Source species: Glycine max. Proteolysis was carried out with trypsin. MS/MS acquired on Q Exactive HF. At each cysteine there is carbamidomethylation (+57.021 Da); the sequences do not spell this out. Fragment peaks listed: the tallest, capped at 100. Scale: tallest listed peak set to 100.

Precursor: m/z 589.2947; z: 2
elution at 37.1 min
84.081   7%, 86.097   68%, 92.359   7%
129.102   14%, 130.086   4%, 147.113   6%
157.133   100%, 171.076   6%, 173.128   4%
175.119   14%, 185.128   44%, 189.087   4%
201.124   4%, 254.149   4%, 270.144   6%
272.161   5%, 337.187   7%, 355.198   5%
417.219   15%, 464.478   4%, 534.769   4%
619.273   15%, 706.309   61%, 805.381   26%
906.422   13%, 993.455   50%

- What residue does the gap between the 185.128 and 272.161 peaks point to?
  A gap of 87.033 fits serine (S), residue mass 87.032.

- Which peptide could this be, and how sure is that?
  AISTVSSDNQR [99%]

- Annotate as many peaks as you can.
  * 86.097 = L/I immonium
* 157.133 = a2
* 171.076 = internal-ST-H2O
* 173.128 = internal-IS-CO
* 175.119 = y1
* 185.128 = b2
* 189.087 = internal-ST
* 201.124 = internal-IS
* 254.149 = b3-H2O
* 272.161 = b3
* 355.198 = b4-H2O
* 417.219 = y3
* 619.273 = y5
* 706.309 = y6
* 805.381 = y7
* 906.422 = y8
* 993.455 = y9